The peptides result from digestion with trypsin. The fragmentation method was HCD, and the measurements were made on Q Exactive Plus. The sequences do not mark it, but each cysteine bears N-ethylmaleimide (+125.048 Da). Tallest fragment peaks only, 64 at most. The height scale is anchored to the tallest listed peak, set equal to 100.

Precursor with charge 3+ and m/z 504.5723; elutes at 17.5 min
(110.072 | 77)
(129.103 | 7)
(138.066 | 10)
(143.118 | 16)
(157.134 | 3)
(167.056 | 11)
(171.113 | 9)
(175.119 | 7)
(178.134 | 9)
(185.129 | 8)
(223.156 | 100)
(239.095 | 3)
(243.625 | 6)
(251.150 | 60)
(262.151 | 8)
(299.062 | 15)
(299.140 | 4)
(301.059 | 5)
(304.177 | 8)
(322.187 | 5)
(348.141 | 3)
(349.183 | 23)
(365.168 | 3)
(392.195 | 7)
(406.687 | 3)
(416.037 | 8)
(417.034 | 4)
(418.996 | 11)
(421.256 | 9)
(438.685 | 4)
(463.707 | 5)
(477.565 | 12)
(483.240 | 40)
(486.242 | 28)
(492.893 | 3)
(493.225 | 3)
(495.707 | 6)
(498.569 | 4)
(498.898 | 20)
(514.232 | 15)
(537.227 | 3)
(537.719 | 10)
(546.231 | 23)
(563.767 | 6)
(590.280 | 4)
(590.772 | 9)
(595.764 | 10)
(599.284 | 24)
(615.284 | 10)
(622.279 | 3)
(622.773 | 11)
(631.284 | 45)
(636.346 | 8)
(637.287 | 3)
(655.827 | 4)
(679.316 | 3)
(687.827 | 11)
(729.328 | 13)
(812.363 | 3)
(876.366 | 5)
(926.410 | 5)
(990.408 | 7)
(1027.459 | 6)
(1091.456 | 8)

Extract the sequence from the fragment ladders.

The 3+ precursor ion, m/z 504.5723, has neutral mass 1510.695 Da.

Reading the y ions from the C-terminus, with water plus a proton (19.018) as the start:
y1 175.119: +156.101 = R
y2 262.151: +87.032 = S
y3 349.183: +87.032 = S
y4 486.242: +137.059 = H
y5 615.284: +129.042 = E
y6 729.328: +114.044 = N
y7 876.366: +147.038 = M(+15.99)
y8 990.408: +114.042 = N
y9 1091.456: +101.048 = T
The gap from the last y ion to the whole peptide (MH+) is 420.25, which corresponds to a gap, not read here

b ladder, starting at 1.007 for a proton, read from the N-terminus:
b2 251.150: +250.143 = a gap, perhaps H + L/I
b3 322.187: +71.037 = A
b4 421.256: +99.069 = V
b6 636.346: +215.090 = a gap, perhaps N + T, or Q + S

Putting the steps together: (250.143 Da)AVTNM[Oxidation]NEHSSR. This is not a full sequence.

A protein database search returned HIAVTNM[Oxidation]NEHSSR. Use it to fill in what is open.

HI accounts for the 250.143 gap (calc. 250.143).
Calculated mass 1510.695 Da; observed 1510.695 Da.

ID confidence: 0.99
Assigned peaks:
223.156 a2
110.072 immonium H
251.150 b2
631.284 y11(2+)
483.240 prec-CH4SO(3+)
486.242 y4
599.284 y11-CH4SO(2+)
349.183 y3
546.231 y9(2+)
498.898 prec-NH3(3+)
143.118 AV-CO internal
514.232 y9-CH4SO(2+)
729.328 y6
622.773 y11-NH3(2+)
687.827 y12(2+)
615.284 y5
537.719 y9-NH3(2+)
595.764 y10(2+)
171.113 AV internal
421.256 b4
636.346 b6
185.129 IA internal
262.151 y2
304.177 b3-H2O
1091.456 y9
175.119 y1
392.195 b7(2+)
990.408 y8
495.707 y8(2+)
1027.459 y9-CH4SO
563.767 y10-CH4SO(2+)
243.625 y4(2+)
463.707 y8-CH4SO(2+)
322.187 b3
926.410 y8-CH4SO
876.366 y7
498.569 prec-H2O(3+)
438.685 y7(2+)
299.140 y5-H2O(2+)
655.827 y12-CH4SO(2+)
406.687 y7-CH4SO(2+)
622.279 y11-H2O(2+)
679.316 y12-NH3(2+)
365.168 y6(2+)
537.227 y9-H2O(2+)
812.363 y7-CH4SO
157.134 IA-CO internal